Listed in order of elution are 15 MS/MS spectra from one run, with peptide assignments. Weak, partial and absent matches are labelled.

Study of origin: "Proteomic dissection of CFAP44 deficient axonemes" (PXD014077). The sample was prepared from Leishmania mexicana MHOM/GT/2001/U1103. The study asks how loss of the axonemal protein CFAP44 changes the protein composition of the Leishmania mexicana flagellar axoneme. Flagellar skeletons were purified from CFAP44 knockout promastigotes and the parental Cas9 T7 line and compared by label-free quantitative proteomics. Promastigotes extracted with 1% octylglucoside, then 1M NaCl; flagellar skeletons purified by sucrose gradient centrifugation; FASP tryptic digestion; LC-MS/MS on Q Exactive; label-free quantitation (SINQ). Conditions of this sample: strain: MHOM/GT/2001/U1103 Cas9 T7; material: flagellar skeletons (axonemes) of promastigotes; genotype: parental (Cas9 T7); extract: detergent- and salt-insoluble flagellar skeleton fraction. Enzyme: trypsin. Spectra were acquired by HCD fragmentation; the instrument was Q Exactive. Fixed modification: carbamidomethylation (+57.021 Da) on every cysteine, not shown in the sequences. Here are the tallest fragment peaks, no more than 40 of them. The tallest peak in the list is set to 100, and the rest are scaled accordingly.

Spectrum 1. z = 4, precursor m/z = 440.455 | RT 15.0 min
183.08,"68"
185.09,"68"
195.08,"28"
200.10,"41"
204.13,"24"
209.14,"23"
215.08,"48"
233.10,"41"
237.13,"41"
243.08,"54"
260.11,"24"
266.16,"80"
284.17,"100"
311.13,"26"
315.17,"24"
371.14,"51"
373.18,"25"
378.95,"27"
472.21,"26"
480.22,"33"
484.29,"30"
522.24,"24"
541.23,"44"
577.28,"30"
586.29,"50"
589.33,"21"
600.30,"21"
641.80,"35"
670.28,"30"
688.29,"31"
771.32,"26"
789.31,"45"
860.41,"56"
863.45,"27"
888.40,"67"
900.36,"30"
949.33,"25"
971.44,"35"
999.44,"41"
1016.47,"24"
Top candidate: EMQAQSARDEETVHK
Confidence: 60%
Fragment assignments: 233.10 a2, 243.08 b2-H2O, 266.16 y2-H2O, 284.17 y2, 371.14 b3-H2O, 472.21 internal ARDE, 484.29 y4, 577.28 y10-H2O++, 586.29 y10++, 641.80 y11-NH3++, 999.44 b9-H2O

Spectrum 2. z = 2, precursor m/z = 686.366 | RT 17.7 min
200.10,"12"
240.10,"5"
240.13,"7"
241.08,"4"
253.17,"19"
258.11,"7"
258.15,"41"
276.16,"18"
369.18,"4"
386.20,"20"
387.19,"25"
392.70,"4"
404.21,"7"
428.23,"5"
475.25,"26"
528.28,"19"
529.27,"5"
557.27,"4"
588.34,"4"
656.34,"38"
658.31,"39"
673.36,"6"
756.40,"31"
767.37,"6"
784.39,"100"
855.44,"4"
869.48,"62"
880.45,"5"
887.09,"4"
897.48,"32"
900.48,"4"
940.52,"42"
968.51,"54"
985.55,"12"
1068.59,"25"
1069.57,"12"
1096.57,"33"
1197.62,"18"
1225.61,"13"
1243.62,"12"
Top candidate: LREEQQIAQEK
Confidence: 99%
Fragment assignments: 200.10 internal AQ, 240.10 internal EQ-H2O, 253.17 b2-NH3, 258.11 internal EQ, 258.15 y2-H2O, 276.16 y2, 386.20 y3-H2O, 387.19 y3-NH3, 392.70 b6++, 404.21 y3, 475.25 y4, 528.28 b4, 588.34 y5, 656.34 b5, 756.40 a6, 767.37 b6-NH3, 784.39 b6, 869.48 a7, 880.45 b7-NH3, 897.48 b7, 940.52 a8, 968.51 b8, 1068.59 a9, 1096.57 b9, 1197.62 a10, 1225.61 b10

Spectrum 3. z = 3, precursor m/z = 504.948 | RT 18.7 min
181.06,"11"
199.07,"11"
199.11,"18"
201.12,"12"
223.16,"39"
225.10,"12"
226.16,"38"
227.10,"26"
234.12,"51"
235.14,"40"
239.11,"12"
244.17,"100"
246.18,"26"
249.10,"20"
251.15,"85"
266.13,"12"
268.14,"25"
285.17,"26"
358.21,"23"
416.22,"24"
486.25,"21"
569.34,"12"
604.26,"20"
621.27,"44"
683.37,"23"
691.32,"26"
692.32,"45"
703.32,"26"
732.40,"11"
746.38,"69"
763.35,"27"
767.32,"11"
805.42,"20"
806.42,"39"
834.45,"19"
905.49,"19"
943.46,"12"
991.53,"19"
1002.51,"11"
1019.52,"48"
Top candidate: LHQRPPTPEVNPK
Confidence: 90%
Fragment assignments: 223.16 a2, 226.16 y2-H2O, 244.17 y2, 251.15 b2, 358.21 y3, 683.37 y6

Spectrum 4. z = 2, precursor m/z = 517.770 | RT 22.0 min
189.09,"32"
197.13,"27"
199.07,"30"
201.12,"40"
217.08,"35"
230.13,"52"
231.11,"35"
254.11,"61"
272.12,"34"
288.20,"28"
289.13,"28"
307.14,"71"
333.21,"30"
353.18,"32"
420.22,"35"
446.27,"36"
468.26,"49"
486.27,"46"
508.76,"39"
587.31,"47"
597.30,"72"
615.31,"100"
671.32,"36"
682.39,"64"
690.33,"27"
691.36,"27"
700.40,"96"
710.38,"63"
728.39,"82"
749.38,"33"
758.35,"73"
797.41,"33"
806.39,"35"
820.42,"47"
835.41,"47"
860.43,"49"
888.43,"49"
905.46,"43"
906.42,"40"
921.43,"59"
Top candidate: ESLRELCK
Confidence: 99%
Fragment assignments: 189.09 a2, 199.07 b2-H2O, 217.08 b2, 289.13 y2-H2O, 307.14 y2, 420.22 y3, 468.26 b4-H2O, 486.27 b4, 508.76 precursor-H2O++, 587.31 a5, 597.30 b5-H2O, 615.31 b5, 700.40 a6, 710.38 b6-H2O, 728.39 b6, 860.43 a7, 888.43 b7

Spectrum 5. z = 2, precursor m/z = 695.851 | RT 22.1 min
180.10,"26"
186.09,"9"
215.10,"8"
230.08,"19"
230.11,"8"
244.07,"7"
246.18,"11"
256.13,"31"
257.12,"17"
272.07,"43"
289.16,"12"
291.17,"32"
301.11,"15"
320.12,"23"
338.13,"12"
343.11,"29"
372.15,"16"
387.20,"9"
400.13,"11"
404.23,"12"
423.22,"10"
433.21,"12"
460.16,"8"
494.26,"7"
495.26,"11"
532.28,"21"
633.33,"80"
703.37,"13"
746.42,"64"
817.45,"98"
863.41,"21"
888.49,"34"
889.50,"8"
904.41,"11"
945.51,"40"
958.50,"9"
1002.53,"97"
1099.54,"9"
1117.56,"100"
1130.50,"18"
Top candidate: SSVDGGAAITQTQR
Confidence: 99%
Fragment assignments: 186.09 internal GGA, 215.10 internal VD, 230.08 internal DGG, 230.11 internal TQ, 256.13 b3-H2O, 257.12 internal GGAA, 301.11 internal DGGA, 387.20 y3-NH3, 404.23 y3, 532.28 y4, 633.33 y5, 746.42 y6, 817.45 y7, 888.49 y8, 945.51 y9, 1002.53 y10, 1099.54 y11-H2O, 1117.56 y11

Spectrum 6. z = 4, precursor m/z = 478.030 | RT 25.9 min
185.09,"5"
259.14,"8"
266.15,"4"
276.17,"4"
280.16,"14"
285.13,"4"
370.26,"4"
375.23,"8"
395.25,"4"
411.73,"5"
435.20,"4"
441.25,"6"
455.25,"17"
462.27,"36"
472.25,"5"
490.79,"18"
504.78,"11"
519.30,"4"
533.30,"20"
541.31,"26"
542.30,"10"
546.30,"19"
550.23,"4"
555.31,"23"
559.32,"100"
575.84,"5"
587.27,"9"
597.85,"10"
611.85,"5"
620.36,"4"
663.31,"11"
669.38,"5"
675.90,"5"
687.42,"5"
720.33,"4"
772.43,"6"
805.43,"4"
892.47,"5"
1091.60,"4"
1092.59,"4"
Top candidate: RVRPPSESVTLKPSVTR
Confidence: 99%
Fragment assignments: 185.09 internal PS, 259.14 y2-NH3, 276.17 y2, 280.16 y5++, 375.23 y3, 395.25 b3-NH3, 411.73 b7++, 455.25 b8++, 462.27 y4, 504.78 b9++, 541.31 y5-H2O, 546.30 b10-H2O++, 555.31 b10++, 559.32 y5, 611.85 b11++, 675.90 b12++, 687.42 y6, 805.43 b7-NH3, 1091.60 b10-H2O, 1092.59 b10-NH3

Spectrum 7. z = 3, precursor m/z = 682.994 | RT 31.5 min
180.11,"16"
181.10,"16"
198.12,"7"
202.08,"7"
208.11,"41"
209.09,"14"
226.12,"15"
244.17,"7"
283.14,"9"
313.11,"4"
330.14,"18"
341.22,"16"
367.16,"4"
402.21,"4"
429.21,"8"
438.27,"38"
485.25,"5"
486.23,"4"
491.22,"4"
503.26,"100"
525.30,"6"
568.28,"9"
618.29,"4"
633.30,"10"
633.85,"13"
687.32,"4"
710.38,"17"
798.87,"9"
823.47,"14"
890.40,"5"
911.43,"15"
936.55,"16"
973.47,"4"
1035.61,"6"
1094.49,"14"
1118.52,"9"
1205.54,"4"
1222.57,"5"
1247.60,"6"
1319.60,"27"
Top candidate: QPPQGFQEPTYRDPSSGR
Confidence: 90%
Fragment assignments: 198.12 a2, 208.11 b2-H2O, 209.09 b2-NH3, 226.12 b2, 283.14 internal PQG, 485.25 y5-H2O, 486.23 y5-NH3, 491.22 b5-NH3, 503.26 y5, 568.28 y10++, 618.29 y6, 633.30 internal PTYRD, 798.87 y14++, 911.43 y16++, 1118.52 y10-NH3
Another precursor seems to contribute: SNQVLIGQSPPPK [z=2] - 202.08 b2, 244.17 y2, 330.14 b3, 341.22 y3, 429.21 b4, 438.27 y4, 525.30 y5, 710.38 y7, 823.47 y8, 936.55 y9

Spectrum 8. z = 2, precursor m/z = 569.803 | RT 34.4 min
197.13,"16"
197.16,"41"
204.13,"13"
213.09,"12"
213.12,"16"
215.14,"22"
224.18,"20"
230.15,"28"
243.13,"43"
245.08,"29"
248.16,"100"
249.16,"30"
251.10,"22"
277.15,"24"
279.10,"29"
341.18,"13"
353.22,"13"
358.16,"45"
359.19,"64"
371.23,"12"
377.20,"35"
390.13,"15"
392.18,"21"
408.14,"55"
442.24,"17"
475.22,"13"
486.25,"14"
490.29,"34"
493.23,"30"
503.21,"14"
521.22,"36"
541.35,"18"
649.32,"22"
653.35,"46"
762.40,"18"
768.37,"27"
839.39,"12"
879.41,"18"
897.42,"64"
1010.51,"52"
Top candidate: KLEDYLETK
Confidence: 99%
Fragment assignments: 215.14 internal LE-CO, 224.18 b2-H2O, 230.15 y2-H2O, 243.13 internal LE, 245.08 internal ED, 248.16 y2, 249.16 internal YL-CO, 251.10 internal DY-CO, 277.15 internal YL, 279.10 internal DY, 353.22 b3-H2O, 358.16 internal LED, 359.19 y3-H2O, 371.23 b3, 377.20 y3, 390.13 internal EDY-H2O, 392.18 internal DYL, 408.14 internal EDY, 486.25 b4, 490.29 y4, 521.22 internal LEDY, 649.32 b5, 653.35 y5, 762.40 b6, 768.37 y6, 879.41 y7-H2O, 897.42 y7, 1010.51 y8

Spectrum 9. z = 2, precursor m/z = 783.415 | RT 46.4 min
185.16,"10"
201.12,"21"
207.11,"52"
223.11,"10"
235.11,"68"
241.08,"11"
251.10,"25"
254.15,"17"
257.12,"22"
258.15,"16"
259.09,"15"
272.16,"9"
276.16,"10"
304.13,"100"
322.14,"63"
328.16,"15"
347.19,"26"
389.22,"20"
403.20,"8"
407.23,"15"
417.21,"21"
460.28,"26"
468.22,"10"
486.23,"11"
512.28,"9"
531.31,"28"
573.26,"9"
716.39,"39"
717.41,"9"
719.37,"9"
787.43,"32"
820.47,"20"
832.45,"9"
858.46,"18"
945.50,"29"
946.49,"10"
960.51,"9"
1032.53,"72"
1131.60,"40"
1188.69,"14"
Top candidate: YASIVSSAAGQALAEK
Confidence: 99%
Fragment assignments: 201.12 internal SI, 207.11 a2, 235.11 b2, 254.15 internal ASI-H2O, 257.12 internal AGQ, 258.15 y2-H2O, 272.16 internal ASI, 276.16 y2, 304.13 b3-H2O, 322.14 b3, 328.16 internal AAGQ, 347.19 y3, 417.21 b4-H2O, 460.28 y4, 531.31 y5, 716.39 y7, 787.43 y8, 858.46 y9, 945.50 y10, 1032.53 y11, 1131.60 y12

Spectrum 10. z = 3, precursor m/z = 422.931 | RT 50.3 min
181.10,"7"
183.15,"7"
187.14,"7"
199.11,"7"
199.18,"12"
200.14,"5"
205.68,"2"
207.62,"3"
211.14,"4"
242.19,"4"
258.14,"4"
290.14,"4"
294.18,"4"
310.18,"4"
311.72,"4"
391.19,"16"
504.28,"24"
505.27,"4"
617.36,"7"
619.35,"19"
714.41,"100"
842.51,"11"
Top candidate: LPTLKPLLTDR
Confidence: 99%
Fragment assignments: 181.10 internal PT-H2O, 183.15 a2, 199.11 internal PT, 211.14 b2, 242.19 internal LK, 290.14 y2, 294.18 b3-H2O, 391.19 y3, 504.28 y4, 617.36 y5, 714.41 y6, 842.51 y7

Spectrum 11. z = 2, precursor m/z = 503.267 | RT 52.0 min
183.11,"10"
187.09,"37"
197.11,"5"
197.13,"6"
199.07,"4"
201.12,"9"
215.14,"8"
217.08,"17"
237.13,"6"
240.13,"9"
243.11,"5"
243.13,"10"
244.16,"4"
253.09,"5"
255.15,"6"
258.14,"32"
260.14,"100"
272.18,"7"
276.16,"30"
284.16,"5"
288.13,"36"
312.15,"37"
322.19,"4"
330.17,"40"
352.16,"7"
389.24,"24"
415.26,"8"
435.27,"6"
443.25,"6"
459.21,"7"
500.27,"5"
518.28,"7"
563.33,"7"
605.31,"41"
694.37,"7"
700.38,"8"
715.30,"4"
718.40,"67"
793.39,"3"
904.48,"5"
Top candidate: TWLSEIEK
Confidence: 99%
Fragment assignments: 183.11 internal LS-H2O, 199.07 internal SE-H2O, 201.12 internal LS, 215.14 internal EI-CO, 217.08 internal SE, 243.13 internal EI, 258.14 y2-H2O, 260.14 a2, 276.16 y2, 288.13 b2, 312.15 internal LSE-H2O, 330.17 internal LSE, 389.24 y3, 443.25 internal LSEI, 459.21 internal SEIE, 500.27 y4-H2O, 518.28 y4, 605.31 y5, 700.38 y6-H2O, 718.40 y6, 904.48 y7

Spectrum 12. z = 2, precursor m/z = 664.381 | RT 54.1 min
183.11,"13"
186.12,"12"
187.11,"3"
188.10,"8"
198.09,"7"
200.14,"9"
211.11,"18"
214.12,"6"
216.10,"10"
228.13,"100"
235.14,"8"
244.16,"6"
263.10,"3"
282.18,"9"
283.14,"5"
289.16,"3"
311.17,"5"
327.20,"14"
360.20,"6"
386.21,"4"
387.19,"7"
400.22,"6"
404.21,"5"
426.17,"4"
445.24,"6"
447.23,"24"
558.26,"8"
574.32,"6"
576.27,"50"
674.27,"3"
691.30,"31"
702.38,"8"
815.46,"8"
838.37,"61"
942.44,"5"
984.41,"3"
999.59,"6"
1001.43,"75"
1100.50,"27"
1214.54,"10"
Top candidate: NTLALIQAVQEK
Confidence: 90%
Fragment assignments: 188.10 a2, 198.09 b2-H2O, 216.10 b2, 311.17 b3-H2O, 386.21 y3-H2O, 387.19 y3-NH3, 400.22 b4, 404.21 y3, 574.32 y5, 702.38 y6, 815.46 y7, 999.59 y9
Another precursor seems to contribute: INVYFDESAGGR [z=2] - 228.13 b2, 289.16 y3, 327.20 b3, 360.20 y4, 447.23 y5, 576.27 y6, 691.30 y7, 838.37 y8, 1001.43 y9, 1100.50 y10, 1214.54 y11

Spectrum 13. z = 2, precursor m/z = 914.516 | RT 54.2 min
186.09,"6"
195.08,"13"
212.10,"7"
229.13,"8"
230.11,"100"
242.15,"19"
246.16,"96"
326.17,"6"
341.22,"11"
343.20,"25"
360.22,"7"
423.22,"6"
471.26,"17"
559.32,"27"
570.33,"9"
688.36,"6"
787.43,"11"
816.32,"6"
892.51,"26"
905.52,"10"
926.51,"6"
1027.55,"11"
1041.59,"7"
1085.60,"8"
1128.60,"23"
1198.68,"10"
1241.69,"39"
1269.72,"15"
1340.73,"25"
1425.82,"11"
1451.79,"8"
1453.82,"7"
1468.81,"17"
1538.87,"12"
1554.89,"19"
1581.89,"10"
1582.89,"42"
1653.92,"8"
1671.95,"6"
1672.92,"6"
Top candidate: TQIQVLTTRVEALEAR
Confidence: 99%
Fragment assignments: 212.10 b2-H2O, 229.13 y2-NH3, 230.11 b2, 242.15 internal QI, 246.16 y2, 326.17 b3-NH3, 341.22 internal IQV, 343.20 b3, 471.26 b4, 559.32 y5, 570.33 b5, 688.36 y6, 787.43 y7, 905.52 precursor-H2O++, 926.51 y8-NH3, 1027.55 y9-NH3, 1041.59 b9, 1128.60 y10-NH3, 1241.69 y11-NH3, 1269.72 b11, 1340.73 b12, 1453.82 b13, 1468.81 y13-NH3, 1554.89 a14, 1581.89 y14-NH3, 1582.89 b14, 1653.92 b15

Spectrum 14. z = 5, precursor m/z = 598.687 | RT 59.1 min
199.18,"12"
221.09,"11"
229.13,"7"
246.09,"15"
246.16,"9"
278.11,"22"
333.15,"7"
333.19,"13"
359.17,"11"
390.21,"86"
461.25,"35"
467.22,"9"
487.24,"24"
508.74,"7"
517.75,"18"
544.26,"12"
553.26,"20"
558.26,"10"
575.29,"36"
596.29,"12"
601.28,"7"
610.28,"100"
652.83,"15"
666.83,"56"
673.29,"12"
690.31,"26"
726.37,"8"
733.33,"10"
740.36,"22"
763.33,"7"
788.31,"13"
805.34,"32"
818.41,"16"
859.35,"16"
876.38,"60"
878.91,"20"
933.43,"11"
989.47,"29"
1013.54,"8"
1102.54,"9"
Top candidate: GLCRPPHDTANLFYGGMLLADDNAGSAR
Confidence: 99%
Fragment assignments: 221.09 internal YG, 229.13 y2-NH3, 246.09 internal GGM, 246.16 y2, 278.11 internal YGG, 333.19 y3, 359.17 internal GGML, 390.21 y4, 461.25 y5, 467.22 b8++, 487.24 b4, 508.74 b9-H2O++, 517.75 b9++, 544.26 b10-H2O++, 553.26 b10++, 558.26 y6-NH3, 575.29 y6, 601.28 b11-H2O++, 610.28 b11++, 666.83 b12++, 673.29 y7-NH3, 690.31 y7, 740.36 b13++, 788.31 y8-NH3, 805.34 y8, 818.41 b7, 859.35 y9-NH3, 876.38 y9, 878.91 b16++, 933.43 b8, 989.47 y10, 1102.54 y11

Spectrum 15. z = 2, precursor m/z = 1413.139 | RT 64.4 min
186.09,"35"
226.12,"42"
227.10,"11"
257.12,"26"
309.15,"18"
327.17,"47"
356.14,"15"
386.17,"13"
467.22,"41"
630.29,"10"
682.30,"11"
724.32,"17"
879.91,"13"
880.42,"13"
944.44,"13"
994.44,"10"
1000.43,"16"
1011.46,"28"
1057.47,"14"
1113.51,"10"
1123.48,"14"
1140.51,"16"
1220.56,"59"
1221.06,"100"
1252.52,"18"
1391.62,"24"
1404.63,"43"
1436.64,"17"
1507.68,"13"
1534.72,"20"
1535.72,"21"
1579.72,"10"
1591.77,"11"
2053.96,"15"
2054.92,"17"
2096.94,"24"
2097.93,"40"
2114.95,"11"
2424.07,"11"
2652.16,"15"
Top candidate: NAAEPQTPEEYAAAIEEMRQEYER
Confidence: 90%
Fragment assignments: 186.09 b2, 226.12 internal PQ, 227.10 internal EP, 257.12 b3, 309.15 internal PQT-H2O, 327.17 internal PQT, 356.14 internal PEE, 386.17 b4, 467.22 y3, 682.30 internal PQTPEE, 724.32 y5, 879.91 y14++, 880.42 y6, 944.44 y15++, 994.44 y7-NH3, 1000.43 y16-NH3++, 1011.46 y7, 1057.47 y17++, 1123.48 y8-NH3, 1140.51 y8, 1220.56 y20++, 1221.06 y20++ iso1, 1252.52 y9-NH3, 1404.63 precursor-NH3++, 1436.64 y11-NH3, 1507.68 y12-NH3, 2096.94 y17-NH3, 2097.93 y17-NH3 iso1